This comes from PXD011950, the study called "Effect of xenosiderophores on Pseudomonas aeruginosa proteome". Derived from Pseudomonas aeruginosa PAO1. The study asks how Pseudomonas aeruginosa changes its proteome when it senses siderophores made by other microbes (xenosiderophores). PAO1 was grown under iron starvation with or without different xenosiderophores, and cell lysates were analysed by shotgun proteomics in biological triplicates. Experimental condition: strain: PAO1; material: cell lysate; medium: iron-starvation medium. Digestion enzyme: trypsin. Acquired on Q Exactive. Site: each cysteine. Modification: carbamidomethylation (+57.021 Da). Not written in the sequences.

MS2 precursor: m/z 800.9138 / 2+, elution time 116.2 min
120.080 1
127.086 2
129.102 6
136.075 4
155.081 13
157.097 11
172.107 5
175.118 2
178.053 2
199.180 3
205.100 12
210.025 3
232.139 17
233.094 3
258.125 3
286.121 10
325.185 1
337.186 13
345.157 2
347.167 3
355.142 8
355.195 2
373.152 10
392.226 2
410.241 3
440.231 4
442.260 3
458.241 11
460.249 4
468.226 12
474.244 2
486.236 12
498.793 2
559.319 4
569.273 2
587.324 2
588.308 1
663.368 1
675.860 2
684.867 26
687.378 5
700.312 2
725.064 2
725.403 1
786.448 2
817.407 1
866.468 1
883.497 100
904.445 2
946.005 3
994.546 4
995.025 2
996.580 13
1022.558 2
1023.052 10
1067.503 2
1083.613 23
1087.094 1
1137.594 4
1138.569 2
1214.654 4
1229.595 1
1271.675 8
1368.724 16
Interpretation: TMPGMSLPVQVLDGR
Probability correct: 0.99
Molecular formula: C68H117N19O21S2
Monoisotopic mass: 1599.8113 Da
Precursor error: +1.1 ppm
Backbone bonds with an ion: 13 of 14
Species: Pseudomonas aeruginosa
Ion assignments:
120.080 1 "?"
127.086 2 "PG-28 internal"
129.102 6 "?"
136.075 4 "?"
155.081 13 "PG internal"
157.097 11 "?"
172.107 5 "?"
175.118 2 "y1"
178.053 2 "?"
199.180 3 "?"
205.100 12 "a2"
210.025 3 "?"
232.139 17 "y2"
233.094 3 "b2"
258.125 3 "?"
286.121 10 "MPG internal"
325.185 1 "PVQ internal"
337.186 13 "?"
345.157 2 "?"
347.167 3 "y3"
355.142 8 "?"
355.195 2 "?"
373.152 10 "PGMS internal"
392.226 2 "?"
410.241 3 "?"
440.231 4 "?"
442.260 3 "?"
458.241 11 "?"
460.249 4 "y4"
468.226 12 "?"
474.244 2 "?"
486.236 12 "PGMSL internal"
498.793 2 "y9^2"
559.319 4 "y5"
569.273 2 "?"
587.324 2 "?"
588.308 1 "?"
663.368 1 "?"
675.860 2 "y13-18^2"
684.867 26 "y13^2"
687.378 5 "y6"
700.312 2 "b7-18"
725.064 2 "?"
725.403 1 "?"
786.448 2 "y7"
817.407 1 "?"
866.468 1 "y8-17"
883.497 100 "y8"
904.445 2 "?"
946.005 3 "?"
994.546 4 "?"
995.025 2 "?"
996.580 13 "y9"
1022.558 2 "?"
1023.052 10 "?"
1067.503 2 "?"
1083.613 23 "y10"
1087.094 1 "?"
1137.594 4 "?"
1138.569 2 "?"
1214.654 4 "y11"
1229.595 1 "?"
1271.675 8 "y12"
1368.724 16 "y13"